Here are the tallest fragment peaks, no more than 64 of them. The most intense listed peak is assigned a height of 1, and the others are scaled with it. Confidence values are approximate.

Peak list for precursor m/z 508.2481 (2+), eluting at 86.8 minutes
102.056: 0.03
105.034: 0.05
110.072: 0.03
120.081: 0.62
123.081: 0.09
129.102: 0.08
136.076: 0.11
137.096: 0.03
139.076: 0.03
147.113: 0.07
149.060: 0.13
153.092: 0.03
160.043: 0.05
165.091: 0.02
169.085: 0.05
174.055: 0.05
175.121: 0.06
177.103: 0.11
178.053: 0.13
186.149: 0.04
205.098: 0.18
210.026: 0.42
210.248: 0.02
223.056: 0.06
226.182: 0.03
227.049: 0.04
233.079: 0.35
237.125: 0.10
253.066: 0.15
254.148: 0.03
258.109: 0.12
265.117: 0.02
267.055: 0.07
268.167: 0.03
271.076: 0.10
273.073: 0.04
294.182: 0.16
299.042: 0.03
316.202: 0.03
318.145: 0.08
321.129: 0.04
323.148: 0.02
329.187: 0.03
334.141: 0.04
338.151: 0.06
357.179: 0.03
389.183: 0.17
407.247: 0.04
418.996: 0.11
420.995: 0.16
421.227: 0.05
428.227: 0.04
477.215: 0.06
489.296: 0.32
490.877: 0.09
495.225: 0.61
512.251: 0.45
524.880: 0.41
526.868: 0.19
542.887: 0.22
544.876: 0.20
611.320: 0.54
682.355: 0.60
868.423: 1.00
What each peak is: immonium E = 102.056, immonium F = 120.081, y1-H2O = 129.102, y1 = 147.113, a2 = 177.103, b2 = 205.098, internal GEA = 258.109, y2 = 294.182, internal VW(+31.99) = 318.145, b3 = 334.141, internal GEAV = 357.179, internal AVW(+31.99) = 389.183, y3-NH3 = 495.225, y3 = 512.251, y4 = 611.320, y5 = 682.355, y7 = 868.423
Likeliest peptide: FGEAVW(+31.99)FK (90%)
Formula: C50H66N10O13
Calculated monoisotopic mass: 1014.4811 Da
Mass error: +0.6 ppm
Cleavages seen: 7 of 7

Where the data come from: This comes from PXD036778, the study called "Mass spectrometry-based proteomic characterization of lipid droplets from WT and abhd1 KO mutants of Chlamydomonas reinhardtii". Sampled organism(s): Chlamydomonas reinhardtii. The sample: material: isolated lipid droplets; treatment: nitrogen starvation; genotype: abhd1-1 knockout. The sample was digested using trypsin. Measurements were performed with Q Exactive HF as the instrument.